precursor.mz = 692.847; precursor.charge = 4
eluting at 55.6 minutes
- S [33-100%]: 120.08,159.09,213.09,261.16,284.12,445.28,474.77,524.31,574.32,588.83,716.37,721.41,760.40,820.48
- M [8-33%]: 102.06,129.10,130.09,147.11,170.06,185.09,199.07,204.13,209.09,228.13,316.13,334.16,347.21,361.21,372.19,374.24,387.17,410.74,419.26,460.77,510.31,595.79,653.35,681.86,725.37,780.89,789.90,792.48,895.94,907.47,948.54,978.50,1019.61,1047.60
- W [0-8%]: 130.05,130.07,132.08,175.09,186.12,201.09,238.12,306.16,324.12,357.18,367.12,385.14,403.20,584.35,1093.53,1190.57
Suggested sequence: VLRSQHVQVEEGSEPDAFWEALGGK [very high]
Modified residues: none
Monoisotopic mass: 2767.3566 Da
Share of listed intensity explained: 91%
Source protein: Gelsolin (Gsn, P13020)
Taxon: Mus musculus
Residues whose order the peaks leave open: V1-Q5
Labelled peaks: [(147.11, "y1"), (204.13, "y2"), (261.16, "y3"), (374.24, "y4"), (445.28, "y5"), (574.32, "y6"), (760.40, "y7"), (907.47, "y8"), (978.50, "y9"), (1093.53, "y10"), (1190.57, "y11"), (595.79, "y11++"), (584.35, "b5"), (721.41, "b6"), (361.21, "b6++"), (820.48, "b7"), (410.74, "b7++"), (948.54, "b8"), (474.77, "b8++"), (1047.60, "b9"), (524.31, "b9++"), (588.83, "b10++"), (653.35, "b11++"), (681.86, "b12++"), (725.37, "b13++"), (789.90, "b14++"), (895.94, "b16++"), (129.10, "y1-H2O"), (130.09, "y1-NH3"), (186.12, "y2-H2O"), (372.19, "y7-NH3++"), (716.37, "b13-H2O++"), (780.89, "b14-H2O++"), (792.48, "a7"), (1019.61, "a9"), (185.09, "internal PD-CO"), (201.09, "internal EA"), (213.09, "internal PD"), (228.13, "internal VQ"), (284.12, "internal PDA"), (306.16, "internal FW-CO"), (316.13, "internal WE"), (334.16, "internal FW"), (357.18, "internal QVE"), (387.17, "internal WEA"), (102.06, "Imm-E"), (120.08, "Imm-F"), (159.09, "Imm-W")]

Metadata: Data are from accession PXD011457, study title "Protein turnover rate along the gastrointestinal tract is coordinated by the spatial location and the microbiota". The biological material was derived from Mus musculus. Conditions of this sample: treatment: germ-free. The protease used was trypsin. Fragmentation used: HCD.